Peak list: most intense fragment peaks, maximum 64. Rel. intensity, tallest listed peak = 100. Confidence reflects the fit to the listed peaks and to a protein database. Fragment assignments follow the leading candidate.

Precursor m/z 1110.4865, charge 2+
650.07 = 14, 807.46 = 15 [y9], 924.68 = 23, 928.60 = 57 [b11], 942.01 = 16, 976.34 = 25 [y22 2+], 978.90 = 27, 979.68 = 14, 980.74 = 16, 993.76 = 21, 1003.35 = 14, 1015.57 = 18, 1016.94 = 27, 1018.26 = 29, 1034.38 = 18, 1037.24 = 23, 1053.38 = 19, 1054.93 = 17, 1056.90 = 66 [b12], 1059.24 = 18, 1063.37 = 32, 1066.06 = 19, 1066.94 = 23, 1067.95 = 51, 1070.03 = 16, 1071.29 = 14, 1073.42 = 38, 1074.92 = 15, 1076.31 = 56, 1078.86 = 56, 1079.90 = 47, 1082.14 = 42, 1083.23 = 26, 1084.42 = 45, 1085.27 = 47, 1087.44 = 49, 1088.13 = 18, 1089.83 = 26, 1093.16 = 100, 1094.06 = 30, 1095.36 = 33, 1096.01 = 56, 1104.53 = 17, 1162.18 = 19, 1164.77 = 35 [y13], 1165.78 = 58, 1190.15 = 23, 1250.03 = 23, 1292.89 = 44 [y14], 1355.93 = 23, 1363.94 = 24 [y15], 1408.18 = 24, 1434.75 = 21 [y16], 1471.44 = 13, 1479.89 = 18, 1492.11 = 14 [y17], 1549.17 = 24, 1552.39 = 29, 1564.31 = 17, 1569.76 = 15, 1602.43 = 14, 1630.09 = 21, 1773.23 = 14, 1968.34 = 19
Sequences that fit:
* VVAASEDGGAAQGQGDGDGEAGSSK, 90%
Elemental formula: C86H138N28O41 | Source protein: Uncharacterized protein (SELMODRAFT_412943, D8RMU4) | Position in protein: 224-248 | Measured neutral mass: 2218.958 Da | Order taken from the database: V1-A3, A4-G8, G13-D16, G17-K25

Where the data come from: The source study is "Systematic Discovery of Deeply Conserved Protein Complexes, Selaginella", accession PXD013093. The sample derives from Selaginella moellendorffii. The sample: run type: fraction series; material: green tissue; extract: native protein extract, size exclusion chromatography; fraction: SEC fraction 23. Protein cleavage by trypsin. Instrument for these spectra: Orbitrap Fusion Lumos. The fragment scans are low resolution (about ±0.5 m/z).